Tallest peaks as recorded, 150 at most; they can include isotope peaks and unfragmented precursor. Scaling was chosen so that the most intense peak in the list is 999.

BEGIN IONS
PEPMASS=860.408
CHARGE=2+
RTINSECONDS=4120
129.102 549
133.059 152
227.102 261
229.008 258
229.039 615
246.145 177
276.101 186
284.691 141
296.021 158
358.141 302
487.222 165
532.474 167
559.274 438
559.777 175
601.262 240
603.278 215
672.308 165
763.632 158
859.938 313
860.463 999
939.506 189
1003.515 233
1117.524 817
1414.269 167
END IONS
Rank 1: M[Oxidation]QLKPM[Oxidation]EINPEMLN - probable
Modified residues: oxidation on M1 and oxidation on M6 | Formula: C72H122N18O24S3 | Monoisotopic mass: 1718.8042 Da | Explained intensity: 49% | Backbone bonds with an ion: 6 of 13 | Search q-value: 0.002 | Organism: Homo sapiens | Neutral mass: 1718.801 Da | Order not fixed by the main ion series: M1-Q2, L3-I8, P10-E11
Identified fragments: y1 (133.059); y2 (246.145); y5 (603.278); b2 (276.101); b8 (1003.515); b9 (1117.524); b9^2+ (559.274); b11^2+ (672.308); internal-PE (227.102); internal-PEM (358.141); internal-PM[Oxidation]EI (487.222); internal-PM[Oxidation]EIN (601.262); b9^2+ isotope (559.777)

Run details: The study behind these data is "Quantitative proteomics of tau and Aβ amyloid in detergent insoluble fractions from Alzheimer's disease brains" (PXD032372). The sample was obtained from Homo sapiens. Experimental condition: material: frontal cortex; clinical group: Alzheimer's disease. The protein sample was treated with Lys-N for digestion. Acquisition details: instrument Orbitrap Eclipse, fragmentation HCD.